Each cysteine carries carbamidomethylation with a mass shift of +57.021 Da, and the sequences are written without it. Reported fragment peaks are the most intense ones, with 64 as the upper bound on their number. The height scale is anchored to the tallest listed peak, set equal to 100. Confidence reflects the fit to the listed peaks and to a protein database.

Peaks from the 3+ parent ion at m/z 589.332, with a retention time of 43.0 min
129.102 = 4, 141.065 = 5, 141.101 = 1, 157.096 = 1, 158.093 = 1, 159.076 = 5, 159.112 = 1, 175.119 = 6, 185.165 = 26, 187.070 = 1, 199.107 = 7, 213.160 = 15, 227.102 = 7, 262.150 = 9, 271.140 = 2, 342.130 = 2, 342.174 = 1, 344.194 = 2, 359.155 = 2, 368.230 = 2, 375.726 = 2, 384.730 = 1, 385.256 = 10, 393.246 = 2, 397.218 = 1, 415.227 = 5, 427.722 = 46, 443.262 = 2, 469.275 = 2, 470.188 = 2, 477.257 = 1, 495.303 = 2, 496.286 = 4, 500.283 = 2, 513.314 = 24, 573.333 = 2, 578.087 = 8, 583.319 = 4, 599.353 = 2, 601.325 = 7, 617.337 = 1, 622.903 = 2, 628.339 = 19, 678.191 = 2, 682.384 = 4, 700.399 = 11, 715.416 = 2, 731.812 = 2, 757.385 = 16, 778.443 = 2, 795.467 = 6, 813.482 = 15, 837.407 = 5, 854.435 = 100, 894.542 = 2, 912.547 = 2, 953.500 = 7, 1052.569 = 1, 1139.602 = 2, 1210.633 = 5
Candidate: IVTK[GG]ASVVPEDQPLR (99%)
PTMs: a diglycine remnant of ubiquitin on K4
Molecular formula: C77H132N22O25
Calculated mass: 1764.9734 Da
Explained intensity: 83%
Backbone bonds with an ion: 11 of 14
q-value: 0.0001
Protein's organism: Mus musculus
Residues whose order the peaks leave open: I1-V2, T3-K4, P13-L14
Interpreted peaks:
| m/z | ion |
|---|---|
| 141.07 | int(AS-H2O) |
| 158.09 | y1-NH3 |
| 159.08 | int(AS) |
| 175.12 | y1 |
| 185.17 | a2 |
| 199.11 | int(PE-CO) |
| 213.16 | b2 |
| 227.10 | int(PE) |
| 342.13 | int(PED) |
| 344.19 | int(TK[GG]) |
| 368.23 | y3-NH3 |
| 385.26 | y3 |
| 397.22 | int(TK[GG]A-H2O) |
| 415.23 | int(TK[GG]A) |
| 427.72 | y7(2+) |
| 443.26 | int(VTK[GG]) |
| 470.19 | int(PEDQ) |
| 477.26 | y8(2+) |
| 495.30 | y4-H2O |
| 496.29 | y4-NH3 |
| 500.28 | int(K[GG]ASV) |
| 513.31 | y4 |
| 583.32 | prec-H2O(3+) |
| 628.34 | y5 |
| 757.39 | y6 |
| 795.47 | b7-H2O |
| 813.48 | b7 |
| 837.41 | y7-NH3 |
| 854.44 | y7 |
| 894.54 | b8-H2O |
| 912.55 | b8 |
| 953.50 | y8 |
| 1052.57 | y9 |
| 1139.60 | y10 |
| 1210.63 | y11 |

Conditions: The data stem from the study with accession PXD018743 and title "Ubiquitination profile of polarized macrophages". Biological source: Mus musculus. Urea lysis, DTT reduction, iodoacetamide alkylation, trypsin digestion, C18 desalting, K-ε-GG antibody enrichment (PTMScan); nanoLC on 30 cm C18 column, Q Exactive Plus data-dependent top 10, positive mode. The protease here was trypsin. Peptides were fragmented with HCD.